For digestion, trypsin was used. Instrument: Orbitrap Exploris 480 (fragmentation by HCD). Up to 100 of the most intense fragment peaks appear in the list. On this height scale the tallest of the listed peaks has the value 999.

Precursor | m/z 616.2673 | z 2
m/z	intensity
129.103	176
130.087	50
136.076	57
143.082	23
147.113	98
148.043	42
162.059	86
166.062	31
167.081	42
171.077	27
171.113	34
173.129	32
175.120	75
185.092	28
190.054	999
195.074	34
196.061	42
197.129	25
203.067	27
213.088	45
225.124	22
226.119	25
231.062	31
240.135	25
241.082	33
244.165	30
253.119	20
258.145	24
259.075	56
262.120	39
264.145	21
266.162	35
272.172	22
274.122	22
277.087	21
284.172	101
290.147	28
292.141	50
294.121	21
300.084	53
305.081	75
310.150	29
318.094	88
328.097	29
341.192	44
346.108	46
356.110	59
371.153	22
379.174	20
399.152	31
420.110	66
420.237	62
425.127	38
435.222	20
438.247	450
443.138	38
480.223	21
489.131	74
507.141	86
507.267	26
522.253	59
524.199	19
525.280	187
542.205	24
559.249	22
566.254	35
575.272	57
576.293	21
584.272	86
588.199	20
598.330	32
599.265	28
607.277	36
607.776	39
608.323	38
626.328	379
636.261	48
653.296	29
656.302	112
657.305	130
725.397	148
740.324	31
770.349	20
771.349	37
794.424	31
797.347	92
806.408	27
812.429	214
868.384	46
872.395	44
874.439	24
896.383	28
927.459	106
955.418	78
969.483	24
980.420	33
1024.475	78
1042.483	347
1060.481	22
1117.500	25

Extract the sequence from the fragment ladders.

Given a precursor m/z of 616.2673 and a charge of 2+, the neutral mass equals 1230.520 Da.

Stepping through the y ions from the C-terminus, beginning from water plus a proton (19.018):
y1 147.113: +128.095 = K
y2 284.172: +137.059 = H
y3 341.192: +57.020 = G
y4 438.247: +97.055 = P
y5 525.280: +87.033 = S
y6 626.328: +101.048 = T
y7 725.397: +99.069 = V
y8 812.429: +87.032 = S
y9 927.459: +115.030 = D
y10 1042.483: +115.024 = D
MH+ exceeds the last y ion by 189.04, corresponding to M(+15.99) with the terminal +42.01

b series | from N-terminus | start H+ (1.007):
b1 190.054: +189.047 = M(+15.99) with the terminal +42.01
b2 305.081: +115.027 = D
b3 420.110: +115.029 = D
b4 507.141: +87.031 = S

We match the spectrum to (+42.01)-M(+15.99)DDSVTSPGHK, calculated mass 1230.519 Da.

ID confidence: 0.99
Annotation: b1 (190.05) | y4 (438.25) | y6 (626.33) | y10 (1042.48) | y8 (812.43) | y5 (525.28) | y1-H2O (129.10) | y7 (725.40) | y9 (927.46) | y2 (284.17) | y1 (147.11) | DDS internal (318.09) | a1 (162.06) | b4 (507.14) | prec-CH4SO²⁺ (584.27) | y10-H2O (1024.48) | b2 (305.08) | b4-H2O (489.13) | b3 (420.11) | y4-H2O (420.24) | b3-CH4SO (356.11) | DDS-H2O internal (300.08) | y1-NH3 (130.09) | PGH internal (292.14) | y3 (341.19) | SP-H2O internal (167.08) | y6-H2O (608.32) | y2-H2O (266.16) | b2-CH4SO (241.08) | DD internal (231.06) | y8-H2O (794.42) | SP internal (185.09) | DS internal (203.07) | y5-H2O (507.27) | a2 (277.09) | b5-H2O (588.20) | SPGH internal (379.17)